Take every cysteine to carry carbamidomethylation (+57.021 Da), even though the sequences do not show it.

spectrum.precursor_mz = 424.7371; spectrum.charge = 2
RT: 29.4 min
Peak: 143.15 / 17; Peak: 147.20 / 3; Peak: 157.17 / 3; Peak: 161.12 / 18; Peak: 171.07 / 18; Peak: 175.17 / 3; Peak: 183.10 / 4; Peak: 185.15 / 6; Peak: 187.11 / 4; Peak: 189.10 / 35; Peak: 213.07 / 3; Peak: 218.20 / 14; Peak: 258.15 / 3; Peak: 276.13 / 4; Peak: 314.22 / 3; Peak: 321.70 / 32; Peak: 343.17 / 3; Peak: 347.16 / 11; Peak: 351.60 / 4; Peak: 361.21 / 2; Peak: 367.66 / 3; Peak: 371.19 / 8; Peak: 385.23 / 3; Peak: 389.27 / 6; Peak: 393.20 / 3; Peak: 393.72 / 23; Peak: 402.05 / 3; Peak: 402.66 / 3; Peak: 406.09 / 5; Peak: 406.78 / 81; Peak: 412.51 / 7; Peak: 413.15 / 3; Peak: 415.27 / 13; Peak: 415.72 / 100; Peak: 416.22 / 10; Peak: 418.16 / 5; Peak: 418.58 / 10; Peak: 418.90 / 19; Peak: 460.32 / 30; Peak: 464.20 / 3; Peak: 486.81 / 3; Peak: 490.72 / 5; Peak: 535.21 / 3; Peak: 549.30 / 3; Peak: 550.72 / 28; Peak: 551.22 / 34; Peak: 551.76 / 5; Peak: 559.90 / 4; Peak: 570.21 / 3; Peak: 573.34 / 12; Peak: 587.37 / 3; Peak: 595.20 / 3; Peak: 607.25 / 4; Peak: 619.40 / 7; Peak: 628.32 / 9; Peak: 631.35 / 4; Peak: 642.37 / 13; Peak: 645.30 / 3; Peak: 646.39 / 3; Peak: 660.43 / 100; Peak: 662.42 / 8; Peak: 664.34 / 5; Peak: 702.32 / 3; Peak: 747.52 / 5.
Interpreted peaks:
y1 +K: 147.20
y2 +A: 218.20
y3 +E: 347.16
y4 +L: 460.32
y5 +I: 573.34
y6 +S: 660.43
y7 +S: 747.52
b2 +TS: 189.10
b3 +S: 276.13
b4 +I: 389.27
b6 +LE: 631.35
b7 +A: 702.32
y6-H2O: 642.37
b2-H2O: 171.07
b3-H2O: 258.15
b4-H2O: 371.19
a2: 161.12
a4: 361.21
precursor-H2O++: 415.72
Match: TSSILEAK
Match confidence: firm, 99%
Modifications: none
Molecular formula: C36H65N9O14
Monoisotopic mass: 847.4651 Da
Precursor error: -6.4 ppm
Explained intensity: 49%
Cleavages seen: 7 of 7
Protein match: Histone-binding protein RBBP4-like N-terminal domain-containing protein (AB1Y20_018546, A0AB34JQ95)
Position in protein: 210-217
Organism: Prymnesium parvum
Observed mass: 847.460 Da

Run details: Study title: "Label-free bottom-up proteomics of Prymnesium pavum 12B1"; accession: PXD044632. The analysed material came from Prymnesium parvum. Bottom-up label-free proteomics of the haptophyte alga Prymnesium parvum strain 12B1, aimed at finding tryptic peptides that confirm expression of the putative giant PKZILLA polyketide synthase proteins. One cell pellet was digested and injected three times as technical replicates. Conditions of this sample: strain: 12B1; material: lyophilized cell pellet; extract: tryptic peptides (urea/SDS lysate). Proteolytic enzyme: trypsin. How were the spectra acquired? On Orbitrap Fusion, using CID. Expect fragment mass errors of up to 0.5 m/z.